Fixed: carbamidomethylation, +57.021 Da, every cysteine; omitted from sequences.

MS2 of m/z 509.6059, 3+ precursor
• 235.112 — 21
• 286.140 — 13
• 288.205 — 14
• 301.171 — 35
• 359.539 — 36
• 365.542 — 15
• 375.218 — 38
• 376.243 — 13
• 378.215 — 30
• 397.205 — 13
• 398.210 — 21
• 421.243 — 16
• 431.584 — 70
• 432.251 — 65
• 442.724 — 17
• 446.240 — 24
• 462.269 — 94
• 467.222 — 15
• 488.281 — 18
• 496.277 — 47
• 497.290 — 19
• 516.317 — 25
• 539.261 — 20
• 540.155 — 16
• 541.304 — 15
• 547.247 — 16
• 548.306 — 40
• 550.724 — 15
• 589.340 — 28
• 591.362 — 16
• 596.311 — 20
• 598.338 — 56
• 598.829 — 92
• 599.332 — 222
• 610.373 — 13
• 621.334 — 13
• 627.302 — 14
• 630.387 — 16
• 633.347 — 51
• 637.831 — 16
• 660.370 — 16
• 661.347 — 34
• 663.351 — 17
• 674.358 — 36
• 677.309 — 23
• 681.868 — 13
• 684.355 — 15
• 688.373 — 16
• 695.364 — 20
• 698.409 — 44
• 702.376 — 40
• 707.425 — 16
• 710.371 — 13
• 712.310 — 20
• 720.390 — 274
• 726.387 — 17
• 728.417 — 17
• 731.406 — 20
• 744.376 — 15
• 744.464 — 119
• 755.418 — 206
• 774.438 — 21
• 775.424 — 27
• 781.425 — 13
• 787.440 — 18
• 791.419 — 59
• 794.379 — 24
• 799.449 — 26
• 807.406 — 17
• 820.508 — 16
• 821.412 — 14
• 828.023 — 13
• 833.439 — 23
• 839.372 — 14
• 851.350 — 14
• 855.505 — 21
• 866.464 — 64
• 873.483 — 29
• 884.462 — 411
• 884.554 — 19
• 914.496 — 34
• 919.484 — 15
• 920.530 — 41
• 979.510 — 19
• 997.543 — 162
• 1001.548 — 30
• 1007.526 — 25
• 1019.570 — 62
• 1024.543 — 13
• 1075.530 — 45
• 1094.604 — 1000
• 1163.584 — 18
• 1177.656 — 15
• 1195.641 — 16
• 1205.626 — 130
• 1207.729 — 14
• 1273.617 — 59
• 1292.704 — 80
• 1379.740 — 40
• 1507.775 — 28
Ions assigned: {"288.205": "y2 +LR", "462.269": "y4 +SS", "599.332": "y5 +H", "698.409": "y6 +V", "755.418": "y7 +G", "378.215": "y7²⁺", "884.462": "y8 +E", "997.543": "y9 +L", "1094.604": "y10 +P", "1195.641": "y11 +T", "598.338": "y11²⁺", "1292.704": "y12 +P", "1379.740": "y13 +S", "235.112": "b2 +FS", "866.464": "y8-H2O", "1177.656": "y11-H2O", "681.868": "y13-NH3²⁺", "286.140": "SPT internal", "496.277": "PLEGV internal"}
Top candidate: FSPTPLEGVHSSLR
ID confidence: 0.99
Runners-up: none in contention
Mods: none
Molecular formula: C68H107N19O21
Monoisotopic mass: 1525.7889 Da
Precursor error: +4.6 ppm
Order not shown by the fragments: L13-R14

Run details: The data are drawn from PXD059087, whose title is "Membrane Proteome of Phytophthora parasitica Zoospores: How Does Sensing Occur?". The biological source of the sample is Phytophthora nicotianae. Conditions of this sample: material: zoospore flagella membrane fraction; time: zoospore stage; medium: V8 liquid medium, then 2% water agar for 7 days, zoospores released in water; extract: membrane-enriched (Mem-PER), SDS-PAGE gel band in-gel tryptic digest. Protease used: trypsin. Instrument: timsTOF Pro.